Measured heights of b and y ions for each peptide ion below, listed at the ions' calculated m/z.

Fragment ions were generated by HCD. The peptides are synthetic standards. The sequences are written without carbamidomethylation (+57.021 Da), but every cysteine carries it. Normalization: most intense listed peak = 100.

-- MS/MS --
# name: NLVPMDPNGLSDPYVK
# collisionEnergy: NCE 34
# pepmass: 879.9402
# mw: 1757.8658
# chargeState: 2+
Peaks
147.113 / 11 y1
228.134 / 100 b2
246.181 / 10 y2
327.203 / 70 b3
506.297 / 86 y4
545.282 / 4 y10^2
621.324 / 5 y5
708.356 / 13 y6
716.842 / 9 y13^2
821.440 / 4 y7
878.462 / 10 y8
992.505 / 5 y9
1089.557 / 78 y10
1204.584 / 11 y11
1335.625 / 5 y12
1432.678 / 49 y13

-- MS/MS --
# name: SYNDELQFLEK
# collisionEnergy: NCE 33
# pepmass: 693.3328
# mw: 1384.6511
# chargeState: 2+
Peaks
147.113 / 56 y1
251.103 / 96 b2
276.155 / 39 y2
365.146 / 8 b3
389.239 / 39 y3
480.173 / 11 b4
536.308 / 74 y4
664.366 / 43 y5
777.451 / 66 y6
906.493 / 42 y7
1021.520 / 52 y8
1135.563 / 100 y9

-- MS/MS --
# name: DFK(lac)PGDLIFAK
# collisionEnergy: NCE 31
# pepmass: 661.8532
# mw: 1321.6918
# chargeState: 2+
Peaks
147.113 / 5 y1
218.150 / 5 y2
263.103 / 8 b2
365.218 / 21 y3
430.747 / 7 y8^2
463.219 / 58 b3
478.302 / 11 y4
530.805 / 13 y9^2
591.386 / 8 y5
706.413 / 1 y6
763.435 / 8 y7
860.488 / 100 y8
1060.604 / 7 y9

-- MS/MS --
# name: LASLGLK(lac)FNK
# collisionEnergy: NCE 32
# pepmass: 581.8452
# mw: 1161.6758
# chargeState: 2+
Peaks
147.113 / 25 y1
185.128 / 98 b2
261.156 / 28 y2
272.160 / 43 b3
385.245 / 3 b4
389.727 / 3 y6^2
408.224 / 32 y3
442.266 / 3 b5
446.269 / 12 y7^2
489.785 / 1 y8^2
608.340 / 29 y4
721.424 / 16 y5
755.466 / 3 b7
778.446 / 100 y6
891.530 / 20 y7
902.535 / 1 b8
978.562 / 68 y8
1049.599 / 28 y9

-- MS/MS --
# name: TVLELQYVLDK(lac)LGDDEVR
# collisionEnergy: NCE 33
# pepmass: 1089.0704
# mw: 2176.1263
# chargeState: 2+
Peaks
175.119 / 24 y1
201.123 / 50 b2
274.187 / 24 y2
314.207 / 24 b3
403.230 / 28 y3
443.250 / 37 b4
518.257 / 32 y4
556.334 / 10 b5
633.284 / 12 y5
684.393 / 7 b6
690.305 / 54 y6
803.389 / 36 y7
811.407 / 2 y13^2
830.446 / 3 b14^2
847.456 / 11 b7
946.524 / 4 b8
1003.505 / 65 y8
1118.532 / 64 y9
1231.616 / 100 y10
1330.685 / 69 y11
1493.748 / 73 y12
1621.807 / 35 y13
1734.891 / 19 y14
1863.933 / 7 y15

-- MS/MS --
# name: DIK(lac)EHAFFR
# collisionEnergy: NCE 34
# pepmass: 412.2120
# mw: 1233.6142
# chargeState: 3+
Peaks
175.119 / 59 y1
229.118 / 10 b2
322.187 / 21 y2
339.180 / 47 y5^2
469.256 / 47 y3
503.759 / 35 y7^2
540.293 / 100 y4
677.352 / 59 y5
806.394 / 33 y6
1006.510 / 7 y7

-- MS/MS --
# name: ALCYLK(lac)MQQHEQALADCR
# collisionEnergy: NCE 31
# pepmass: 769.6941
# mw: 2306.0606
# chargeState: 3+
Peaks
175.119 / 100 y1
185.128 / 55 b2
225.592 / 3 y3^2
476.735 / 3 b7^2
481.722 / 23 y8^2
508.222 / 5 b4
929.453 / 60 b15^2
986.966 / 18 b16^2
1080.522 / 11 b8
1227.553 / 1 y10
1355.612 / 5 y11

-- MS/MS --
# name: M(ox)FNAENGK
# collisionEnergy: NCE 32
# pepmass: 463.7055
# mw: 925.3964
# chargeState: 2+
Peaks
147.113 / 14 y1
204.134 / 41 y2
295.111 / 29 b2
316.654 / 2 y6^2
318.177 / 49 y3
390.188 / 4 y7^2
409.154 / 14 b3
447.220 / 30 y4
480.191 / 5 b4
518.257 / 54 y5
609.234 / 2 b5
632.300 / 100 y6
723.277 / 1 b6
779.368 / 36 y7
780.298 / 1 b7

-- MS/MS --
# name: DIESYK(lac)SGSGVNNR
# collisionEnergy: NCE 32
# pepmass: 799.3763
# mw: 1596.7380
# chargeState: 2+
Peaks
175.119 / 10 y1
229.118 / 41 b2
289.162 / 9 y2
358.161 / 20 b3
403.205 / 9 y3
445.193 / 10 b4
495.752 / 6 y9^2
502.273 / 7 y4
520.233 / 1 b9^2
559.295 / 12 y5
577.283 / 3 y10^2
598.278 / 1 b11^2
620.799 / 1 y11^2
646.327 / 13 y6
685.321 / 1 y12^2
703.348 / 44 y7
790.380 / 100 y8
808.372 / 1 b6
952.426 / 1 b8
990.496 / 51 y9
1096.479 / 1 b10
1153.560 / 16 y10
1240.592 / 19 y11
1369.634 / 9 y12

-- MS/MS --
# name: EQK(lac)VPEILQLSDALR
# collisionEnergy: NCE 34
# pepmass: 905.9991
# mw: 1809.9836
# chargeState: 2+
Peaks
175.119 / 5 y1
258.108 / 3 b2
288.203 / 1 y2
359.240 / 7 y3
458.225 / 17 b3
474.267 / 1 y4
557.293 / 1 b4
561.299 / 3 y5
627.856 / 2 y11^2
674.383 / 3 y6
802.442 / 4 y7
915.526 / 6 y8
1028.610 / 4 y9
1157.652 / 2 y10
1254.705 / 100 y11
1353.774 / 9 y12
1553.890 / 3 y13